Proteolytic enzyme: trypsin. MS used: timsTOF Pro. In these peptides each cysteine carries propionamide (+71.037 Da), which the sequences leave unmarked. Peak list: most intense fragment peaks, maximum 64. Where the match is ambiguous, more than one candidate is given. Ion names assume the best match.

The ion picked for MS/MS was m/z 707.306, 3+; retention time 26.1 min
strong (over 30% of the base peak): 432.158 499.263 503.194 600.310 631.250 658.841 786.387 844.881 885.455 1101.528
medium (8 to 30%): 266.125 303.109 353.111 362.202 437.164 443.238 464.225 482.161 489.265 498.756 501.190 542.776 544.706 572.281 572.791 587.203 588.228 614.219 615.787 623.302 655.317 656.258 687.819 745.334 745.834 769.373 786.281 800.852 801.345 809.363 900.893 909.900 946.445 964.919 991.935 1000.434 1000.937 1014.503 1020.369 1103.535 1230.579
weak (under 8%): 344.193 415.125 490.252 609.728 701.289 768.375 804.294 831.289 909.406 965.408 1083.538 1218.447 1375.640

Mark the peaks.
| m/z | ion |
|---|---|
| 266.125 | int HQ |
| 303.109 | b2 |
| 344.193 | y3-18 |
| 362.202 | y3 |
| 415.125 | b3-17 |
| 432.158 | b3 |
| 443.238 | y7^2+ |
| 498.756 | y8-18^2+ |
| 499.263 | y4 |
| 503.194 | b4 |
| 600.310 | y5 |
| 614.219 | b5-17 |
| 615.787 | y10^2+ |
| 631.250 | b5 |
| 687.819 | y12^2+ |
| 701.289 | prec-18^3+ |
| 745.334 | y13^2+ |
| 745.834 | y13^2+ isotope |
| 768.375 | y6-18 |
| 769.373 | y6-17 |
| 786.281 | b7-17 |
| 786.387 | y6 |
| 800.852 | y14-17^2+ |
| 809.363 | y14^2+ |
| 844.881 | y15^2+ |
| 885.455 | y7 |
| 900.893 | y16-17^2+ |
| 909.406 | y16^2+ |
| 964.919 | y17-17^2+ |
| 1014.503 | y8 |
| 1083.538 | y9-18 |
| 1101.528 | y9 |
| 1230.579 | y10 |

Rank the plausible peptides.
#1 CQEAQN(deam)GSESEVWTHQSK (secure)

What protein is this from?
Protein SGT1 homolog (SUGT1, Q9Y2Z0), residues 154 to 171.

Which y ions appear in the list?
y3, y4, y5, y6, y7, y8, y9, y10, y12, y13, y14, y15 and y16.